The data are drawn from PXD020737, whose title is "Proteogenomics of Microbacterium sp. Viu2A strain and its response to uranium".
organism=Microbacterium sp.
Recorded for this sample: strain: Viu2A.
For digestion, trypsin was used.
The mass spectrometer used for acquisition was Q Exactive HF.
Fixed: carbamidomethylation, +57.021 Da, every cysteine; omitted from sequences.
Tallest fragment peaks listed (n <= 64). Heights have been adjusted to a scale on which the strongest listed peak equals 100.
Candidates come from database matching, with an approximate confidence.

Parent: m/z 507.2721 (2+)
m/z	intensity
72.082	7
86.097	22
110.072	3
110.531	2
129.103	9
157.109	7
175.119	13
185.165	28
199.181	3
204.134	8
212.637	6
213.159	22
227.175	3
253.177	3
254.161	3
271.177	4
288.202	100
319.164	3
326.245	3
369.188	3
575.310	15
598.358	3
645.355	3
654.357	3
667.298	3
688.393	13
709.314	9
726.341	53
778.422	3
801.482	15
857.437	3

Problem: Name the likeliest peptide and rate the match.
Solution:
1) RPDEIDLR (prob. 99%)

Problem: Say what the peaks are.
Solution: 86.097 (imm L/I), 157.109 (y1-H2O), 175.119 (y1), 254.161 (b2), 271.177 (y2-NH3), 288.202 (y2), 369.188 (b3), 645.355 (y5), 709.314 (b6-NH3), 726.341 (b6), 857.437 (y7)
Likely also present: VIIIGAKDGK, charge 2, m/z 507.32; its peaks: 204.134 (y2), 213.159 (b2), 319.164 (y3), 326.245 (b3), 575.310 (y6), 801.482 (y8)